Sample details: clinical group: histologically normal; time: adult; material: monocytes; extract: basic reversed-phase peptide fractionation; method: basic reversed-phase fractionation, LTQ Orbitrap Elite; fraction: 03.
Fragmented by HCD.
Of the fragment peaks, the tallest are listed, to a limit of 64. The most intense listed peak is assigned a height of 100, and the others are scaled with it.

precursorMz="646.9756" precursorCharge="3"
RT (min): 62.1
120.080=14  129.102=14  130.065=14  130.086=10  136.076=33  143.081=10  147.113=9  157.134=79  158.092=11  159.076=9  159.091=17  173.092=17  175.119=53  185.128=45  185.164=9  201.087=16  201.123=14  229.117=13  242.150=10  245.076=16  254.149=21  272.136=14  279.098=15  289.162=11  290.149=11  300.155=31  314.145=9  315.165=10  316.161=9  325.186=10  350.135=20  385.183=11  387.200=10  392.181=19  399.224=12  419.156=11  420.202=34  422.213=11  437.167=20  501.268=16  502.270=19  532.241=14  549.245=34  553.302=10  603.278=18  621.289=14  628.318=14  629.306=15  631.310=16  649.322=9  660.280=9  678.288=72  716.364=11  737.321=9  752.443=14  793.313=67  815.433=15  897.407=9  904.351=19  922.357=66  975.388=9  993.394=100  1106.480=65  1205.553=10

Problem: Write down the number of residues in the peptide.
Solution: 17 amino acid residues.

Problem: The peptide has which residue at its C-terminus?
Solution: R, that is, arginine.

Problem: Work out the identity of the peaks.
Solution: y1 (175.119), y2 (289.162), y3 (420.202), y4 (549.245), y5 (678.288), y6 (793.313), y7 (922.357), y8 (993.394), y9 (1106.480), y10 (1205.553), y10++ (603.278), b2 (185.128), b6 (621.289), y1-NH3 (158.092), y2-NH3 (272.136), y5-H2O (660.280), y7-H2O (904.351), y8-H2O (975.388), b3-H2O (254.149), b4-H2O (325.186), b7-H2O (716.364), b8-H2O (815.433), a2 (157.134), internal SA (159.076), internal AE-CO (173.092), internal AE (201.087), internal LS (201.123), internal DL (229.117), internal ED (245.076), internal YD (279.098), internal AYD (350.135), internal YDL (392.181), internal SAYD (437.167), imm(Y) (136.076)

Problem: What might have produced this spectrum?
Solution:
  ALSAYDLVLAEDEEMNR: near certain, 99%